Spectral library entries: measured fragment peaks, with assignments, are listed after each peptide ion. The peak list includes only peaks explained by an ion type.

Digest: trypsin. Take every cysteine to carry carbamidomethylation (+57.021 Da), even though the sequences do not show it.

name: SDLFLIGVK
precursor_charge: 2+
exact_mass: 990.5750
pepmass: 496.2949
mzs: [86.096, 676.439, 203.066, 529.370, 72.081, 303.202, 147.113, 175.071, 120.081, 416.287, 129.102, 233.164, 261.160, 789.524, 316.151, 84.081, 130.086, 376.184, 246.182, 199.180, 431.263, 284.196, 227.176, 288.154]
intensities: [100, 25, 22, 20, 18, 16, 16, 15, 14, 14, 11, 11, 10, 9, 9, 8, 6, 5, 4, 4, 3, 3, 2, 1]
annotation: ["immonium L/I", "y6", "b2", "y5", "immonium V", "y3", "y1", "a2", "immonium F", "y4", "y1-H2O", "int(LF-CO)", "int(LF)", "y7", "b3", "immonium K-NH3", "y1-NH3", "int(DLF)", "y2", "int(LI-CO)", "int(FLIG)", "int(LIG)", "int(LI)", "a3"]
Est. probability: 99%

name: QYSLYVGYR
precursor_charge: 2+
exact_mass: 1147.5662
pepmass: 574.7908
mzs: [86.096, 657.334, 857.452, 494.272, 136.076, 395.203, 264.134, 770.417, 175.118, 274.118, 173.129, 84.044, 361.151, 101.071, 362.134, 378.177, 1020.510, 475.221, 158.092, 292.129, 201.124, 364.187, 275.102, 193.098, 637.299, 477.242, 474.234, 640.310, 321.157, 320.159, 338.179, 379.159, 221.092]
intensities: [100, 78, 76, 67, 55, 55, 31, 25, 24, 22, 21, 17, 16, 15, 15, 13, 9, 9, 9, 9, 9, 8, 8, 6, 4, 4, 4, 4, 4, 3, 3, 2, 2]
annotation: ["immonium L/I", "y5", "y7", "y4", "immonium Y", "y3", "a2", "y6", "y1", "b2-H2O", "int(SL-CO)", "immonium Q-NH3", "b3-H2O", "a1", "b3-NH3", "y3-NH3", "y8", "b4-NH3", "y1-NH3", "b2", "int(SL)", "int(YSL)", "b2-NH3", "int(GY-CO)", "b5-H2O", "y4-NH3", "b4-H2O", "y5-NH3", "y2-NH3", "int(YVG)", "y2", "b3", "int(GY)"]
Est. probability: 99%

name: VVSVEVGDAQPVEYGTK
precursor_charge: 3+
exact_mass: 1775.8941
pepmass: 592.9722
mzs: [793.409, 171.149, 199.144, 468.245, 597.288, 316.149, 187.108, 159.112, 514.287, 415.218, 169.134, 696.356, 904.443, 305.183, 268.165, 367.233, 229.118, 201.123, 496.275, 197.128, 286.176, 200.103, 1164.548, 785.407, 272.124, 129.102, 775.390, 326.170, 147.112, 579.277, 397.210, 159.076, 211.108, 298.139, 173.055, 130.086, 248.159, 401.169, 343.160, 1263.619, 244.091, 595.347, 546.254, 328.185, 450.230, 372.152, 230.151]
intensities: [100, 54, 29, 28, 23, 21, 20, 19, 18, 18, 15, 15, 14, 13, 13, 12, 12, 11, 11, 11, 10, 10, 10, 9, 9, 9, 9, 9, 5, 5, 4, 4, 4, 3, 3, 3, 3, 3, 3, 3, 3, 3, 2, 2, 2, 2, 2]
annotation: ["y7", "a2", "b2", "y4", "y5", "int(SVE)", "int(VS)", "int(VS-CO)", "b5", "int(VSVE)", "int(PV-CO)", "y6", "y8-NH3", "y3", "b3-H2O", "b4-H2O", "int(VE)", "int(VE-CO)", "b5-H2O", "int(PV)", "b3", "int(AQ)", "y11", "b8", "int(VGD)", "y1-H2O", "y7-H2O", "int(PVE)", "y1", "y5-H2O", "y7++", "int(GT)", "int(VE-H2O)", "int(SVE-H2O)", "int(GD)", "y1-NH3", "y2", "int(EVGD)", "int(VGDA)", "y12", "int(GDA)", "b6-H2O", "int(PVEYG)", "int(VEV)", "y4-H2O", "int(GDAQ)", "y2-H2O"]
Est. probability: 99%